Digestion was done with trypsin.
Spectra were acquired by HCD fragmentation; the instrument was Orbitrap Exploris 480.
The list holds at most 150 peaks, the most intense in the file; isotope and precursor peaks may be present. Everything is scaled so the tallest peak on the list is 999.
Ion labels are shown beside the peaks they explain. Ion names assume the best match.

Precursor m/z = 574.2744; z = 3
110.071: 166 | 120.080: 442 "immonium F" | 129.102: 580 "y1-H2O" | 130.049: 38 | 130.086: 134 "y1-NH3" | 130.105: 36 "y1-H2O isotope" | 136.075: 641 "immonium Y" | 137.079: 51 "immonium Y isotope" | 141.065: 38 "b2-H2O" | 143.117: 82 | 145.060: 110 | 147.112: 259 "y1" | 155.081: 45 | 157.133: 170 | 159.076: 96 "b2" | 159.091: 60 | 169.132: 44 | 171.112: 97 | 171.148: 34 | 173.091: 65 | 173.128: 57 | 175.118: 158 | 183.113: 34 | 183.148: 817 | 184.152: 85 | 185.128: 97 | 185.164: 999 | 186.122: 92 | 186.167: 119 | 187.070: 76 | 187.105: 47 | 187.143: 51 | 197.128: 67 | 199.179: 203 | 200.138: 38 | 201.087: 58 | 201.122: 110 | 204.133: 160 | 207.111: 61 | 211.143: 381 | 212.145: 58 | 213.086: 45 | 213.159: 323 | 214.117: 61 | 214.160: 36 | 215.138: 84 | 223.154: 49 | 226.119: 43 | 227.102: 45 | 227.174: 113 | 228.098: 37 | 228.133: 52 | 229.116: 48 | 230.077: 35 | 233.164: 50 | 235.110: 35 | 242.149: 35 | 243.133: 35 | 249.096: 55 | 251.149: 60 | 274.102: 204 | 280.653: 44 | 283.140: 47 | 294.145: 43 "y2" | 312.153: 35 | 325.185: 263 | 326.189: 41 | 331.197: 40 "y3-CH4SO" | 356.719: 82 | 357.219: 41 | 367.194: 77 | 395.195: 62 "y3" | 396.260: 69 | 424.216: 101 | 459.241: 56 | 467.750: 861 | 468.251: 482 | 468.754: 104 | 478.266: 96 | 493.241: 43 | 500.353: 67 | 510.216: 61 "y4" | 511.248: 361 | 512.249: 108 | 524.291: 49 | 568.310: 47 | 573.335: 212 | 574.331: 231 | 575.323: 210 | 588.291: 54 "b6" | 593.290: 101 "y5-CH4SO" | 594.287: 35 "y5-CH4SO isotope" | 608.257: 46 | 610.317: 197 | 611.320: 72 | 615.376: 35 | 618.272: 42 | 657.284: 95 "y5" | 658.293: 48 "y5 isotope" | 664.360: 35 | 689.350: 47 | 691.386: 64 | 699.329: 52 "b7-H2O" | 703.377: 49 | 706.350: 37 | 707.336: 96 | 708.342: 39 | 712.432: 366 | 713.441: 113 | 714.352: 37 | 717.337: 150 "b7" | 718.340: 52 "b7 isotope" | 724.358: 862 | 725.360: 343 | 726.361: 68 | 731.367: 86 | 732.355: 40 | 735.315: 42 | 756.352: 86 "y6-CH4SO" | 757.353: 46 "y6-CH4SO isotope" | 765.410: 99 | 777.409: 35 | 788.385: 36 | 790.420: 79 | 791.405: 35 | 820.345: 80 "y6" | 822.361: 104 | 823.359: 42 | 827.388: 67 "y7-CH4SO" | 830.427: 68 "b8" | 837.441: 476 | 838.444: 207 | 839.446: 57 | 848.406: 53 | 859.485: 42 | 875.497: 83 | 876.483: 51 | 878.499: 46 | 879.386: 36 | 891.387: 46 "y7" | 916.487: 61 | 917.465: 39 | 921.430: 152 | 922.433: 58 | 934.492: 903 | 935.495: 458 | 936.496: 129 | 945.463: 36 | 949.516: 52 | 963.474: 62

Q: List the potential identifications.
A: GTKDSVEIAYFDTM(ox)K
Assignment confidence: 98%

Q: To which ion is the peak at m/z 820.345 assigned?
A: mz=820.345; ion=y6; description=the last 6 residues (YFDTMK), charge 1+

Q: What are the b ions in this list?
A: b2, b6, b7 and b8.

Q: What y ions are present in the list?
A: y1, y2, y3, y4, y5, y6 and y7.